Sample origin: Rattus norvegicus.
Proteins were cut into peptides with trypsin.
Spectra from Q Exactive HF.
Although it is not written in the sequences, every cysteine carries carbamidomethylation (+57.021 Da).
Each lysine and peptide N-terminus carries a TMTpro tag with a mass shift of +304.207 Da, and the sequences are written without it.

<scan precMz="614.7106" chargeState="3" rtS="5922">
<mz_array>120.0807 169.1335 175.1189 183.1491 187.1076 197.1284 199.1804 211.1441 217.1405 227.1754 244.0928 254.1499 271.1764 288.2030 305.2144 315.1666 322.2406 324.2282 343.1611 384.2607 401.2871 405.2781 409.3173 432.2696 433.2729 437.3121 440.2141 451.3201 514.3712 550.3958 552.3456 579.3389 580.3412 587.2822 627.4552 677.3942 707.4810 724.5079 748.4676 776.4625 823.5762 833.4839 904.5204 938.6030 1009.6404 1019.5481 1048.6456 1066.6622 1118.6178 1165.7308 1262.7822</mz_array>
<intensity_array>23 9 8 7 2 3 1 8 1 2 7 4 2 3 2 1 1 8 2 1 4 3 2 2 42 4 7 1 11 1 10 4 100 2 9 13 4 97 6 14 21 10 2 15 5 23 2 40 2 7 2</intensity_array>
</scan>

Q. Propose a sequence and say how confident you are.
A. QFPVGADVPLLILR
Confidence in the match: 99%

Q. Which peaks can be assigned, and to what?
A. 175.1189 y1 +R | 288.2030 y2 +L | 401.2871 y3 +I | 514.3712 y4 +L | 627.4552 y5 +L | 724.5079 y6 +P | 823.5762 y7 +V | 938.6030 y8 +D | 1009.6404 y9 +A | 1066.6622 y10 +G | 1165.7308 y11 +V | 1262.7822 y12 +P | 433.2729 b1 +Q | 580.3412 b2 +F | 677.3942 b3 +P | 776.4625 b4 +V | 833.4839 b5 +G | 904.5204 b6 +A | 1019.5481 b7 +D | 1118.6178 b8 +V | 271.1764 y2-NH3 | 384.2607 y3-NH3 | 707.4810 y6-NH3 | 1048.6456 y10-H2O | 405.2781 a1 | 552.3456 a2 | 748.4676 a4 | 169.1335 PV-CO internal | 183.1491 PL-CO internal | 197.1284 PV internal | 199.1804 LL-CO internal | 211.1441 PL internal | 227.1754 LL internal | 244.0928 GAD internal | 254.1499 PVG internal | 324.2282 PLL internal | 343.1611 VGAD internal | 437.3121 PLLI internal | 440.2141 PVGAD internal | 550.3958 PLLIL internal | 120.0807 imm. F | 305.2144 tag ion

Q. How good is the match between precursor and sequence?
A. The theoretical value, m/z 614.7106, yields a relative error of 0.0 ppm.

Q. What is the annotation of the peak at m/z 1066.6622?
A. The peak at m/z 1066.6622 is y10: the last 10 residues (GADVPLLILR), charge 1+.

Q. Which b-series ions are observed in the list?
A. b1, b2, b3, b4, b5, b6, b7 and b8.